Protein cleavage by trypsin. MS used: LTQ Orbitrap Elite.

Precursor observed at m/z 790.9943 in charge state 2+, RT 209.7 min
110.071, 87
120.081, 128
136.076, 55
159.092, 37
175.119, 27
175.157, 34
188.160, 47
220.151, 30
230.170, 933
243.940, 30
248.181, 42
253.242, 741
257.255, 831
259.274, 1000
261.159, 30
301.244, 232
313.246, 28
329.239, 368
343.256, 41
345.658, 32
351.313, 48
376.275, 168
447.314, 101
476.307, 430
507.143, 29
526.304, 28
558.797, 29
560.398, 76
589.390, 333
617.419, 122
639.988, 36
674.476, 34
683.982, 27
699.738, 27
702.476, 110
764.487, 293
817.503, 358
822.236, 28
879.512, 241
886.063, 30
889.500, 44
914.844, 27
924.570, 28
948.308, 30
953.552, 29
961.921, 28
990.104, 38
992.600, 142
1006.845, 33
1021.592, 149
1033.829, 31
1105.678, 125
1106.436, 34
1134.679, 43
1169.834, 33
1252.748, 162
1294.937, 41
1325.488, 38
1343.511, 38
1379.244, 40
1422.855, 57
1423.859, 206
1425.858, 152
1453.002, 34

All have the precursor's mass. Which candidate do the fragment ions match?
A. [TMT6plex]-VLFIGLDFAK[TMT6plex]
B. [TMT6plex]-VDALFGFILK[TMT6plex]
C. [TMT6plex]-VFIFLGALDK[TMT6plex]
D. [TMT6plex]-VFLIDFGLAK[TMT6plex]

The answer is D.

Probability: 0.99
Labelled peaks: 120.081 (immonium F), 230.170 (cleaved tag), 261.159 (internal FL), 301.244 (a1), 329.239 (b1), 376.275 (y1), 447.314 (y2), 476.307 (b2), 560.398 (y3), 589.390 (b3), 617.419 (y4), 674.476 (a4), 702.476 (b4), 764.487 (y5), 817.503 (b5), 879.512 (y6), 992.600 (y7), 1021.592 (b7), 1105.678 (y8), 1134.679 (b8), 1252.748 (y9)